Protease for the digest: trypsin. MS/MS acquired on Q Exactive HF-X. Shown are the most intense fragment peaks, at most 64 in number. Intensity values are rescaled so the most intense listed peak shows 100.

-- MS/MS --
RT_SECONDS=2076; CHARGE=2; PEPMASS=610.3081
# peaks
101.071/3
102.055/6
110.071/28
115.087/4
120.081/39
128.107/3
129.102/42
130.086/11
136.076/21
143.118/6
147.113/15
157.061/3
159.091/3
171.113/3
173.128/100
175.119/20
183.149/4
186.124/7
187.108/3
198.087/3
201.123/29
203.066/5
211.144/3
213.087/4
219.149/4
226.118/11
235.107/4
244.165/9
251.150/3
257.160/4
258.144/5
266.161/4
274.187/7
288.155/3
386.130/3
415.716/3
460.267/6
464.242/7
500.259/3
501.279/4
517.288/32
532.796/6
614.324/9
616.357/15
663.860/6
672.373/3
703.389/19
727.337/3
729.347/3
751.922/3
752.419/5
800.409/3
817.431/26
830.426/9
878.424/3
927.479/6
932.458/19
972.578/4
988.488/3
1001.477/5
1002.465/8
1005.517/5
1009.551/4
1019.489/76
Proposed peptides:
- SLSDNSVGWVR [99%]
PTMs: none
Calculated mass: 1218.5993 Da
Error: +1.9 ppm
Bonds covered: 9 of 10
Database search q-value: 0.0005
Assignments: immonium W (159.09) | a(2) (173.13) | y(1) (175.12) | int. SV (187.11) | b(2) (201.12) | int. SD (203.07) | y(2)-NH3 (257.16) | y(2) (274.19) | b(3) (288.16) | y(3) (460.27) | y(4)-NH3 (500.26) | y(4) (517.29) | y(5) (616.36) | y(6) (703.39) | y(7)-NH3 (800.41) | y(7) (817.43) | y(8) (932.46) | y(9)-H2O (1001.48) | y(9)-NH3 (1002.47) | y(9) (1019.49)